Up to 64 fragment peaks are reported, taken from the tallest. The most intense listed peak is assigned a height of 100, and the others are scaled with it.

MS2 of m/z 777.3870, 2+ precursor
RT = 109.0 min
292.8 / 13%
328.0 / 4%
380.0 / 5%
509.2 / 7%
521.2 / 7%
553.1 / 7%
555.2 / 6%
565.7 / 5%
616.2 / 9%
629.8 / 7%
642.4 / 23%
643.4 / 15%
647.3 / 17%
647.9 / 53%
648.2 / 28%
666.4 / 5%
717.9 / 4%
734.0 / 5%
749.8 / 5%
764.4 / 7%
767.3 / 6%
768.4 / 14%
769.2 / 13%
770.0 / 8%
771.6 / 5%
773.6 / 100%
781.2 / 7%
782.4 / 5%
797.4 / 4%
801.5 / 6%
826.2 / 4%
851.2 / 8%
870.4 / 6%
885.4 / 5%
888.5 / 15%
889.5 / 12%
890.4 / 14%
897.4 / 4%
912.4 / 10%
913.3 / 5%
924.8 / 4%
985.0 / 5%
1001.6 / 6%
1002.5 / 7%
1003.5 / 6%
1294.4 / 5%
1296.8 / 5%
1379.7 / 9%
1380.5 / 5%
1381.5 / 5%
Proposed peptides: {"FLYELDMPIKER": "99%"}
Mods: none; Precursor error: -23.5 ppm; Bonds covered: 6 of 11; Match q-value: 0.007; Protein: Formate--tetrahydrofolate ligase (fhs, K0NKT5); Taxon: Desulfobacula toluolica; Neutral mass: 1552.759 Da; Order not shown by the fragments: F1-L2, Y3-E4, P8-E11
Peaks accounted for: 642.4 y5, 773.6 y6, 888.5 y7, 1001.6 y8, 647.3 y10++, 666.4 b5, 912.4 b7, 1379.7 b11, 870.4 y7-H2O, 764.4 b6-NH3, 768.4 precursor-H2O++, 913.3 b7 isotope

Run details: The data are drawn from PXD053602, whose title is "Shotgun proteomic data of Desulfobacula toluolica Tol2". The sample material stems from Desulfobacula toluolica Tol2. Digestion protease: trypsin. Instrument | Bruker Daltonics amaZon series. Fragment tolerance: 0.5 m/z.